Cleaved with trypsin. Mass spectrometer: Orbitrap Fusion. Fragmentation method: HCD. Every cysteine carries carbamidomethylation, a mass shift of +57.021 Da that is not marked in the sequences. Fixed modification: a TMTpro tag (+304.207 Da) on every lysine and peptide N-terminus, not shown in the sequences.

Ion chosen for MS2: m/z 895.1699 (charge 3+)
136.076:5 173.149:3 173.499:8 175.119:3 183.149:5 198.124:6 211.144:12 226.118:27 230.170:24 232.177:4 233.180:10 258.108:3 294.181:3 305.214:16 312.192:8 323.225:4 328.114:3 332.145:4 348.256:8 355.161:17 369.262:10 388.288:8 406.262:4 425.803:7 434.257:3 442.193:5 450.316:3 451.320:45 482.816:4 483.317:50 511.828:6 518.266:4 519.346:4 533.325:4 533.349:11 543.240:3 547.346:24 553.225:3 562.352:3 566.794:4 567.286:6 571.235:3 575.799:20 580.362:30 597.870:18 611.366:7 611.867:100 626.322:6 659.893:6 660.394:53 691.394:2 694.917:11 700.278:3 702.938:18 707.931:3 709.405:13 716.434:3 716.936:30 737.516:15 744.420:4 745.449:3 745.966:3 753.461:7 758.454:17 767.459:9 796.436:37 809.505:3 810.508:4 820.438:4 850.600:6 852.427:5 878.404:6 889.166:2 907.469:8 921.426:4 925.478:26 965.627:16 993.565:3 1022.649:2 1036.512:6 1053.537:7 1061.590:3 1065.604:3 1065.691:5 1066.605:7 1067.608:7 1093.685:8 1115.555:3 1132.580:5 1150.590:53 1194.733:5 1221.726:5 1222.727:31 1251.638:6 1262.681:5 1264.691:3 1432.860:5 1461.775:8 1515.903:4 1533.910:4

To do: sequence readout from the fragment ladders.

Given a precursor m/z of 895.1699 and a charge of 3+, the neutral mass equals 2682.488 Da.

From the C-terminus, the y series, with water plus one proton (19.018) as its origin:
y1 451.320: +432.302 = K(+304.21)
y2 580.362: +129.042 = E
y3 709.405: +129.043 = E
y4 796.436: +87.031 = S
y5 925.478: +129.042 = E
y6 1053.537: +128.059 = Q
y7 1150.590: +97.053 = P
y8 1251.638: +101.048 = T
y10 1461.775: +210.137 = a gap that could be L/I + P
Mass difference, last y ion to MH+: 1221.72 = residues not identified by this step

b series, read from the N-terminus, beginning at a proton (1.007):
b1 737.516: +736.509 = K(+304.21) with the terminal +304.21
b2 850.600: +113.084 = L/I
b3 965.627: +115.027 = D
b4 1022.649: +57.022 = G
b5 1093.685: +71.036 = A
b6 1222.727: +129.042 = E
b8 1432.860: +210.133 = a gap that could be L/I + P
b9 1533.910: +101.050 = T

Sequence with mass gaps: KLDGAE[210.133 Da]TPQESEEK. L = Leu or Ile.

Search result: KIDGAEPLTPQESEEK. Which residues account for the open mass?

- PL: calculated 210.137, observed 210.133
Calculated mass 2682.490 Da; observed 2682.488 Da.

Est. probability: 0.99
Explained peaks:
m/z 611.867: b6(2+)
m/z 1150.590: y7
m/z 660.394: b7(2+)
m/z 483.317: b3(2+)
m/z 451.320: y1
m/z 796.436: y4
m/z 1222.727: b6
m/z 580.362: y2
m/z 716.936: b8(2+)
m/z 226.118: int. PQ
m/z 925.478: y5
m/z 547.346: b5(2+)
m/z 575.799: y7(2+)
m/z 758.454: b9-18(2+)
m/z 355.161: int. PQE
m/z 965.627: b3
m/z 305.214: tag ion
m/z 737.516: b1
m/z 709.405: y3
m/z 211.144: int. PL
m/z 369.262: b1(2+)
m/z 767.459: b9(2+)
m/z 312.192: int. PLT
m/z 1461.775: y10
m/z 1093.685: b5
m/z 907.469: y5-18
m/z 1053.537: y6
m/z 425.803: b2(2+)
m/z 850.600: b2
m/z 626.322: y8(2+)
m/z 1036.512: y6-17
m/z 567.286: y7-17(2+)
m/z 198.124: int. PQ-28
m/z 511.828: b4(2+)
m/z 1251.638: y8
m/z 183.149: int. PL-28
m/z 1194.733: a6
m/z 1432.860: b8
m/z 442.193: int. PQES
m/z 1065.691: a5
m/z 1132.580: y7-18
m/z 1515.903: b9-18
m/z 1533.910: b9
m/z 518.266: y6-18(2+)
m/z 566.794: y7-18(2+)
m/z 294.181: int. PLT-18
m/z 700.278: int. PQESEE
m/z 571.235: int. PQESE
m/z 562.352: y2-18
m/z 707.931: b8-18(2+)
m/z 258.108: int. QE
m/z 889.166: p-18(3+)
m/z 691.394: y3-18
m/z 1022.649: b4